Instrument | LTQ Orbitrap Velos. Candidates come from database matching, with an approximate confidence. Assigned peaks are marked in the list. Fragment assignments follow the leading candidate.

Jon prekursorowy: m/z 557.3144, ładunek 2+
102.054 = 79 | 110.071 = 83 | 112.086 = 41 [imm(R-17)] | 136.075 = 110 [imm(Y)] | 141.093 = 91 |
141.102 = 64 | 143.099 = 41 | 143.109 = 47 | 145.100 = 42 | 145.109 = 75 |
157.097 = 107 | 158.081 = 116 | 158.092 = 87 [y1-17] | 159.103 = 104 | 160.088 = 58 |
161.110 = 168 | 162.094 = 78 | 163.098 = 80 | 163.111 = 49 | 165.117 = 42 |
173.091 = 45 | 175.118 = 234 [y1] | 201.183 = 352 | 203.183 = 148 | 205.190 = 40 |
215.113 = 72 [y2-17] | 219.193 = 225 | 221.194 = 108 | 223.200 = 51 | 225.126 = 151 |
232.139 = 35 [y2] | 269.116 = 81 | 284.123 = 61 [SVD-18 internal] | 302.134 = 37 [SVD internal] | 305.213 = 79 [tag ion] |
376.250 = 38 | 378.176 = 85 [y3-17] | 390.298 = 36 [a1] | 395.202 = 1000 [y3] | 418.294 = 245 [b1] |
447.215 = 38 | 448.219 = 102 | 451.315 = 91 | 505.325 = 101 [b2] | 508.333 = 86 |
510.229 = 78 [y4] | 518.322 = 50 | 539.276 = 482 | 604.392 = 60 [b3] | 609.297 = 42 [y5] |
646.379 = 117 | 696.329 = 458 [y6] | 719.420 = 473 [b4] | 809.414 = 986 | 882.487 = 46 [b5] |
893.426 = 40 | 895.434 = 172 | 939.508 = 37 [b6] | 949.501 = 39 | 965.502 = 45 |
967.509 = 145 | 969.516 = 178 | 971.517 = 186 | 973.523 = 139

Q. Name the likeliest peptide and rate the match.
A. {"[iTRAQ8plex]-LSVDYGR": "99%"}

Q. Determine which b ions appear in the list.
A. b1, b2, b3, b4, b5 and b6.

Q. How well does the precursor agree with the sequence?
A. The calculated m/z equals 557.3139; accordingly, the error equals +0.9 ppm.